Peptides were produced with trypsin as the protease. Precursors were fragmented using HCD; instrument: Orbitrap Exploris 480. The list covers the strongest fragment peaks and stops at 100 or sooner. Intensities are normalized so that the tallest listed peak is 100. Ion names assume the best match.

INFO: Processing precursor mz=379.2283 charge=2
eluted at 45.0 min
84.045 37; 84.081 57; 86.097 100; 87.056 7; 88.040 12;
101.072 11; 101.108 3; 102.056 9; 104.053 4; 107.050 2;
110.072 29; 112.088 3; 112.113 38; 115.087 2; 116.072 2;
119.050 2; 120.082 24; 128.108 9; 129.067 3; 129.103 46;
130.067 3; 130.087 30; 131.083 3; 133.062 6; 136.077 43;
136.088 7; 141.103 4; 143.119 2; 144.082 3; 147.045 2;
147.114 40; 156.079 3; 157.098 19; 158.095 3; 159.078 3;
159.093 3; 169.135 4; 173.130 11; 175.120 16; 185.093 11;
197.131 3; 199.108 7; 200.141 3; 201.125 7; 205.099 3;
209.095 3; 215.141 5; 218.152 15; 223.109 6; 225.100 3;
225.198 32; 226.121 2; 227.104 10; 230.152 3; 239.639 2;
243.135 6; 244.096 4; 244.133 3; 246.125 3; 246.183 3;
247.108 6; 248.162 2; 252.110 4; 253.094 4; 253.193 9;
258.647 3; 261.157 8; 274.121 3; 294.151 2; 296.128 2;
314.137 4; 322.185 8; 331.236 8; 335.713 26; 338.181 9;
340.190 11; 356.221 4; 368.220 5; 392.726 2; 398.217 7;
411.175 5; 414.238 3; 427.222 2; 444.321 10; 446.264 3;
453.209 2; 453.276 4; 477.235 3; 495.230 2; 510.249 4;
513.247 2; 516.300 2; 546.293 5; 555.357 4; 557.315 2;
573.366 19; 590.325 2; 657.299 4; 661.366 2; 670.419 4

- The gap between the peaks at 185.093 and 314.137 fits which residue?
  Difference 129.044, in line with glutamate (E) (residue mass 129.043).

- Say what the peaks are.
  86.097 [immonium L/I] | 84.081 [immonium K-NH3] | 129.103 [y1-H2O+] | 147.114 [y1+] | 84.045 [immonium E-H2O] | 130.087 [y1-NH3+] | 335.713 [y6++] | 157.098 [a2+] | 573.366 [y5+] | 218.152 [y2+] | 340.190 [int(PEL)] | 185.093 [b2+] | 444.321 [y4+] | 102.056 [immonium E] | 331.236 [y3+] | 201.125 [y2-NH3+] | 555.357 [y5-H2O+] | 670.419 [y6+] | 356.221 [int(ELL)] | 314.137 [b3+] | 453.276 [int(PELL)] | 200.141 [y2-H2O+] | 101.108 [immonium K] | 296.128 [b3-H2O+] | 427.222 [b4+]

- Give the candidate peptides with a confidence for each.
  SPELLAK
Certainty: confident, 99%

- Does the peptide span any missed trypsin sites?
  None.

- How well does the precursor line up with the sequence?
  The mass error is +5.1 ppm, as the calculated m/z is 379.2264.

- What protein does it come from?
  Cullin-1 (A0A8R1WRU8), residues 429 to 435.